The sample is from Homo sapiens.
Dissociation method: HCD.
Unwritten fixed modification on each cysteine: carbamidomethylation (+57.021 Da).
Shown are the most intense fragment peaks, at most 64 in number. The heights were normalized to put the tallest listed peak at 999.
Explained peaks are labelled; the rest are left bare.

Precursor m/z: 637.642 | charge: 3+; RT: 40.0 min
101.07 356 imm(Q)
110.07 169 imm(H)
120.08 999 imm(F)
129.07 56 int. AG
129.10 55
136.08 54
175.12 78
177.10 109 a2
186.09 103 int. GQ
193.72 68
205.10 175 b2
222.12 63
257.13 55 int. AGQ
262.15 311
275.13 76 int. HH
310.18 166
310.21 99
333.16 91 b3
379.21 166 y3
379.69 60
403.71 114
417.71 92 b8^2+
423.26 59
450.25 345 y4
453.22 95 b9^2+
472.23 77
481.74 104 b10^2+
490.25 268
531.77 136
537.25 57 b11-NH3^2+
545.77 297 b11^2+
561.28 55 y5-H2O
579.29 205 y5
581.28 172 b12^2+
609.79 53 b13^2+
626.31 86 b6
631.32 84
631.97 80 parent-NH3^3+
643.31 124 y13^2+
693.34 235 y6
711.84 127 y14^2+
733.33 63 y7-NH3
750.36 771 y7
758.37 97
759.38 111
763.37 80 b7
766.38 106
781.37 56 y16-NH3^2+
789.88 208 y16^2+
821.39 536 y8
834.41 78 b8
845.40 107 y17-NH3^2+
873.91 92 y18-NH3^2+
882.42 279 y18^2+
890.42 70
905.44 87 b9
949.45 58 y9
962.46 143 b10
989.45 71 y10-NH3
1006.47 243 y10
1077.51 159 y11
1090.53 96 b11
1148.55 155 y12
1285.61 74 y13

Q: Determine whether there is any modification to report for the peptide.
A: The answer is no.

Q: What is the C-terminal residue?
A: Residue: phenylalanine (F).

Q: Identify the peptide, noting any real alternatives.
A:
- FGQGVHHAAGQAGNEAGRF | firm, 99%